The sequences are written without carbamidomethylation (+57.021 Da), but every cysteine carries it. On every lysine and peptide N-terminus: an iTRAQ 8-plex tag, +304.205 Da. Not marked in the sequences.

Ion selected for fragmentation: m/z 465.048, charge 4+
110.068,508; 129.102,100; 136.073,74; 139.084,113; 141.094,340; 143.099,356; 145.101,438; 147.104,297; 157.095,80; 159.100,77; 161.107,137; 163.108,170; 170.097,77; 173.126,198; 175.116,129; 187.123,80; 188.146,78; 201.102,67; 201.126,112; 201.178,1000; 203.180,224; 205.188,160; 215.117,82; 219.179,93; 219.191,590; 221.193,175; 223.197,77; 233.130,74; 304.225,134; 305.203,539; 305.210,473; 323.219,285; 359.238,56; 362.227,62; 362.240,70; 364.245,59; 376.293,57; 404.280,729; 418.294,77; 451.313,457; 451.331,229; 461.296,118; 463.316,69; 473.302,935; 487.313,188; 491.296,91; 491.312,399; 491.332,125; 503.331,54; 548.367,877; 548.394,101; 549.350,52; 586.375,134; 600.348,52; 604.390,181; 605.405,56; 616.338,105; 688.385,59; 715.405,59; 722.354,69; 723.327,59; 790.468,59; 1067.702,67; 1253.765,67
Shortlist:
1. VSLADSKPK (almost certain)
PTMs: only the fixed ones
Chemical formula: C62[13C]21H145N20[15N]3O23
Intensity explained: 34%
Species: Arachis hypogaea
Measured neutral mass: 1856.163 Da
Peak labels:
  451.31 y1
  548.37 y2
  1067.70 y4
  1253.77 y6
  404.28 b1
  491.31 b2
  604.39 b3
  790.47 b5
  473.30 b2-H2O
  586.38 b3-H2O
  376.29 a1
  463.32 a2
  305.21 intact tag

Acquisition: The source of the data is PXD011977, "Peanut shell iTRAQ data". The sample was obtained from Arachis hypogaea. Recorded for this sample: run type: fraction series; material: shell; extract: high-pH reversed-phase peptide fraction; itraq channels: mixed treatment conditions. Enzyme used for proteolysis: trypsin. The instrument was TripleTOF 5600.